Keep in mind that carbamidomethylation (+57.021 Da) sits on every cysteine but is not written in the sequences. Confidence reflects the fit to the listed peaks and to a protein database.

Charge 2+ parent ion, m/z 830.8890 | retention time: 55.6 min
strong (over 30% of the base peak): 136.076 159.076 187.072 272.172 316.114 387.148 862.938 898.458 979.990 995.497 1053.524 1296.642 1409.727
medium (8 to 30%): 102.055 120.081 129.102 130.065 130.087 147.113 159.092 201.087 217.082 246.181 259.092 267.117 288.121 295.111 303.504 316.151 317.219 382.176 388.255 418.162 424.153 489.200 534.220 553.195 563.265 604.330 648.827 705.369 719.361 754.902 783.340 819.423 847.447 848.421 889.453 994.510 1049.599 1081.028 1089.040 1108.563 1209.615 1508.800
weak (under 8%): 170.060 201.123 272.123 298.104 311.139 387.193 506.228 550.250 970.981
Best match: MYEEIFGGYAIDPR
Confidence: firm, 99%
Modifications: none; Chemical formula: C76H109N17O23S; Theoretical neutral mass: 1659.7603 Da; Backbone bonds with an ion: 7 of 13; Neutral mass: 1659.763 Da
Assignments:
| m/z | ion |
|---|---|
| 272.172 | y2 +PR |
| 387.193 | y3 +D |
| 848.421 | y8 |
| 995.497 | y9 +F |
| 1108.563 | y10 +I |
| 295.111 | b2 +MY |
| 424.153 | b3 +E |
| 553.195 | b4 +E |
| 267.117 | a2 |
| 102.055 | imm E |
| 120.081 | imm F |
| 136.076 | imm Y |

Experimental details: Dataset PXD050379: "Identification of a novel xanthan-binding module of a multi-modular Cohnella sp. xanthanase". Taxon: Cohnella sp. Sample conditions: strain: 56 VKM B-36720; genome: JAZDQE000000000; material: culture supernatant (secretome); extract: in-gel tryptic digest. Enzyme used for proteolysis: trypsin. Spectra were acquired by HCD fragmentation; the instrument was Q Exactive HF.